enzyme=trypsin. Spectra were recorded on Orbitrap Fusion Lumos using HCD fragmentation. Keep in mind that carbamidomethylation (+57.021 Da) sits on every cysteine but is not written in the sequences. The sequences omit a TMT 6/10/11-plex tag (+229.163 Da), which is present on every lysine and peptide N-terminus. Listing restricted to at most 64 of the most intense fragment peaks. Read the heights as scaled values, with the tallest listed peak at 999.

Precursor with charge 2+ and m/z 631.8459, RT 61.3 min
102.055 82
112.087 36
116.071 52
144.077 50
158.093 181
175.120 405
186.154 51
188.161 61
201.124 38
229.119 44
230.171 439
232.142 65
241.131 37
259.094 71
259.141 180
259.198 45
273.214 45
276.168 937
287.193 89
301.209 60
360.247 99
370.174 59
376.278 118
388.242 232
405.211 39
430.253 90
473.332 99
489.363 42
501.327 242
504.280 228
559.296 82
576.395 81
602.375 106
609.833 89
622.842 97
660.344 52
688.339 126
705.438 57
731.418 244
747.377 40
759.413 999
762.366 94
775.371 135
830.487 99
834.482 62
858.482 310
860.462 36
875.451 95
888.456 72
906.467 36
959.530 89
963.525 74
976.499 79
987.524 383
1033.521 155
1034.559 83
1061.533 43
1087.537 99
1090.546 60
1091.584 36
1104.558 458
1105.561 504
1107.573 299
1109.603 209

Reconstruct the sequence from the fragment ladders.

At charge 2+, a precursor m/z of 631.8459 gives a neutral mass of 1261.677 Da.

y series (read from the C-terminus; start 19.018, water plus a proton):
y1 175.120: +156.102 = R
y2 276.168: +101.048 = T
y3 405.211: +129.043 = E
y4 504.280: +99.069 = V
y6 762.366: +258.086 = maybe E + E
y7 875.451: +113.085 = L/I
y8 976.499: +101.048 = T
Step from the final y ion to the whole peptide (MH+): 286.19 = G with the terminal +229.16

The b ladder begins at 1.007 (a proton) and is read from the N-terminus:
b1 287.193: +286.186 = G with the terminal +229.16
b2 388.242: +101.049 = T
b3 501.327: +113.085 = L/I
b5 759.413: +258.086 = maybe E + E
b6 858.482: +99.069 = V
b7 987.524: +129.042 = E
Final b -> MH+ less water: 257.15 = possibly R + T

Reading, N- to C-terminus: GTL<258.086>VETR (unresolved stretches are given as masses). Read L as L or I.

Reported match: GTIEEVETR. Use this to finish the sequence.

258.086 = EE (calculated 258.085)
Whole peptide: calculated 1261.672 Da, measured 1261.677.

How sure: 99%
Fragment assignments: 759.413 (b5), 276.168 (y2), 230.171 (intact tag), 175.120 (y1), 987.524 (b7), 858.482 (b6), 731.418 (a5), 501.327 (b3), 388.242 (b2), 504.280 (y4), 158.093 (y1-NH3), 259.141 (y2-NH3), 360.247 (a2), 830.487 (a6), 473.332 (a3), 622.842 (p-H2O++), 875.451 (y7), 762.366 (y6), 287.193 (b1), 959.530 (a7), 102.055 (Imm-E), 976.499 (y8), 259.094 (EE internal), 259.198 (a1), 229.119 (EV internal), 405.211 (y3), 201.124 (EV-CO internal), 112.087 (Imm-R-NH3)